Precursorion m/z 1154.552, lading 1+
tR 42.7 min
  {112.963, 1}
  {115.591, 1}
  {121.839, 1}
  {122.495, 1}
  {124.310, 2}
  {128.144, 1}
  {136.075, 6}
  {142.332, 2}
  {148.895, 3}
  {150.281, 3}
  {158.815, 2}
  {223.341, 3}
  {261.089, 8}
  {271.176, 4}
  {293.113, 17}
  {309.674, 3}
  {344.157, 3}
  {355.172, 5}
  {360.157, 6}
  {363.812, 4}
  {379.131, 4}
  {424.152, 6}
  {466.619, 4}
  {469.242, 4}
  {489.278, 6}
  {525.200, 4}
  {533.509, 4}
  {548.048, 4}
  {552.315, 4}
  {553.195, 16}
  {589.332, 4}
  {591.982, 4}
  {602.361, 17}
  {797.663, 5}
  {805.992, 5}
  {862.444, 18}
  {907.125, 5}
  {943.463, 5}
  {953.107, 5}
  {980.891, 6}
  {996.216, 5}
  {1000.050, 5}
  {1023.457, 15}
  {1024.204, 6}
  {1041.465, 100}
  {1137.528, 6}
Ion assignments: 602.36 -> y(5); 862.44 -> y(7); 293.11 -> b(2); 424.15 -> b(3); 553.20 -> b(4); 1023.46 -> b(8); 525.20 -> a(4); 1137.53 -> p-NH3; 360.16 -> int. MEV; 136.08 -> Imm-Y
Ranking:
  YEMEVSQRL [0.99]
Chemical formula: C49H79N13O17S; Matched intensity: 33%; Bonds covered: 4 of 8; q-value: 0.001; Protein: Lon protease homolog 2, peroxisomal (LONP2, Q86WA8); Residues: 643-651; Species: Homo sapiens

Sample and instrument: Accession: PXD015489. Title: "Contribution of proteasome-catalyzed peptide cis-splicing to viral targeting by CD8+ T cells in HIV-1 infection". The material is from Homo sapiens. Experimental condition: strain: C8166; material: T cell line cells; treatment: HIV-1 IIIB infection; extract: HLA class I-bound peptides (W6/32 immunoprecipitation). No enzymatic digestion preceded the measurement of these peptides. Tandem mass spectra were obtained on Orbitrap Fusion Lumos.